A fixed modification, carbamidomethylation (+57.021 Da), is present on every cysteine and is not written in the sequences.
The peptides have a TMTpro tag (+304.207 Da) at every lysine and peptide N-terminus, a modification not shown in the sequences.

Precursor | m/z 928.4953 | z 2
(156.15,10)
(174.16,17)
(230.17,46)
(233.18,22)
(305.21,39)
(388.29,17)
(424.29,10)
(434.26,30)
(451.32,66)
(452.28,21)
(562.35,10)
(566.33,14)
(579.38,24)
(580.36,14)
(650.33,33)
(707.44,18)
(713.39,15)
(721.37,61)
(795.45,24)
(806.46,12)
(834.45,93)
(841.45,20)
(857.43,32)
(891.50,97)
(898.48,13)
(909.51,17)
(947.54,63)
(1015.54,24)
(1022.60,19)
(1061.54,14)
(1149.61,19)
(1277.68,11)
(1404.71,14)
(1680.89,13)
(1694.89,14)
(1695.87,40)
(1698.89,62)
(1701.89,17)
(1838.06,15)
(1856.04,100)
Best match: FNFQGYSQEK
Estimated confidence: 0.99
Runners-up: n/a
Modified residues: only the fixed ones | Elemental formula: C73[13C]14H128N16[15N]4O24 | Precursor error: -0.1 ppm | Source protein: E3 ubiquitin-protein ligase (UBR1, A0A9F2QUE3) | Species: Python bivittatus
Fragment annotation:
451.32,y1
305.21,tag ion
1015.54,y6
795.45,y4
452.28,b1
841.45,b4
713.39,b3
566.33,b2
580.36,y2
1404.71,y9
1061.54,b6
898.48,b5
424.29,a1
562.35,y2-H2O

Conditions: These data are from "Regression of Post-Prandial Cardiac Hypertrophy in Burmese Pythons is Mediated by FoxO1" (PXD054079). The material is from Python bivittatus. Proteins were cut into peptides with trypsin. Acquisition instrument: Q Exactive HF-X. Charge deconvolution was applied to those fragments whose charge was readable.